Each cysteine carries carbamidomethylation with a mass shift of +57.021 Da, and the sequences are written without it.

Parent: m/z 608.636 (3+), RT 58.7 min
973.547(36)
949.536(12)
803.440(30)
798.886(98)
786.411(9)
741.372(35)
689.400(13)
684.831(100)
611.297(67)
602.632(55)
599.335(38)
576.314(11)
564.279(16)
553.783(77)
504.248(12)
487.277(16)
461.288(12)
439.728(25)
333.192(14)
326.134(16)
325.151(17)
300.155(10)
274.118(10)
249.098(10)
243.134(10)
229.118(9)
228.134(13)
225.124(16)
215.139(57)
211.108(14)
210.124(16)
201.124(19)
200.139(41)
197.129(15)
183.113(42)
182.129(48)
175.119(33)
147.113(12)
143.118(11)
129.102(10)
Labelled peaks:
* 175.119 = y(1)
* 200.139 = a(2)
* 201.124 = DL-CO internal
* 210.124 = b(2)-H2O
* 211.108 = b(2)-NH3
* 228.134 = b(2)
* 229.118 = DL internal
* 325.151 = b(3)-H2O
* 326.134 = b(3)-NH3
* 439.728 = y(7)^2
* 504.248 = y(8)^2
* 553.783 = y(9)^2
* 564.279 = y(4)
* 602.632 = precursor-H2O^3
* 611.297 = y(10)^2
* 684.831 = y(11)^2
* 741.372 = y(12)^2
* 798.886 = y(13)^2
Proposed peptides:
1) QVDLFDVETGRPYER - 0.99
PTMs: none | Chemical formula: C80H122N22O27 | Theoretical neutral mass: 1822.8850 Da | Matched intensity: 60% | Bond coverage: 9 of 14 | Source protein: Agmatinase (MXAN_4431, Q1D421) | Precursor neutral mass: 1822.886 Da | Order not fixed by the main ion series: Q1-V2, T9-R11, P12-E14
Probably mixed in: ELGLNLDKWK, charge 2, m/z 608.34; its peaks: y(1) 147.113, b(2) 243.134, b(3) 300.155, y(2) 333.192, y(3) 461.288, y(4) 576.314, y(5) 689.400, y(6) 803.440, y(8) 973.547

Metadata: The analysed material came from Myxococcus xanthus DK 1622. Sample conditions: strain: DK1622 derivative. The proteins underwent trypsin digestion. Spectra were acquired on Q Exactive.